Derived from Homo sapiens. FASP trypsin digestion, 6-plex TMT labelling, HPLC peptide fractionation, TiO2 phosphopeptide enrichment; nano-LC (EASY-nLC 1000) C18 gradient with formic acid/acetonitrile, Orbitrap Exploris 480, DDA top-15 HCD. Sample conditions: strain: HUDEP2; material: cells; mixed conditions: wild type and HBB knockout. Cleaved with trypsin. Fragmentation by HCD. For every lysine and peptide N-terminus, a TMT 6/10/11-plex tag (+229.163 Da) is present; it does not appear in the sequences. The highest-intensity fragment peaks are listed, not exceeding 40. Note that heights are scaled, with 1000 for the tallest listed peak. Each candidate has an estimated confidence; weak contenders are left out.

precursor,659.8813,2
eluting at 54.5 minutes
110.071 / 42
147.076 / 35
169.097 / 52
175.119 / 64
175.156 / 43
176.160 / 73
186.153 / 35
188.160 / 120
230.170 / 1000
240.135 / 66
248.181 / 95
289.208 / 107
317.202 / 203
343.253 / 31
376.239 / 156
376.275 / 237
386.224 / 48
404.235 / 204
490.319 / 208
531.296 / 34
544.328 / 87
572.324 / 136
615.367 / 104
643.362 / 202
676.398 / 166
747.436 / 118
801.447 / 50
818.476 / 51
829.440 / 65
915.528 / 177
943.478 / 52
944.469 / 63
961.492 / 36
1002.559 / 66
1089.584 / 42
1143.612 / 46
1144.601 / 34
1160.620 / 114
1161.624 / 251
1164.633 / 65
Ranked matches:
* SSPAAWNK (prob. 99%)
Modifications: only the fixed ones | Formula: C54[13C]8H97N13[15N]2O16 | Theoretical neutral mass: 1317.7447 Da | Precursor mass error: +2.6 ppm | Species: Homo sapiens | Measured neutral mass: 1317.748 Da | Cleavage: one end was not made by the enzyme
Annotation:
m/z 169.097: int PA
m/z 230.170: whole tag
m/z 240.135: int PAA
m/z 289.208: a1
m/z 317.202: b1
m/z 376.239: a2
m/z 376.275: y1
m/z 386.224: b2-18
m/z 404.235: b2
m/z 490.319: y2
m/z 544.328: a4
m/z 572.324: b4
m/z 615.367: a5
m/z 643.362: b5
m/z 676.398: y3
m/z 747.436: y4
m/z 801.447: y5-17
m/z 818.476: y5
m/z 829.440: b6
m/z 915.528: y6
m/z 943.478: b7
m/z 1002.559: y7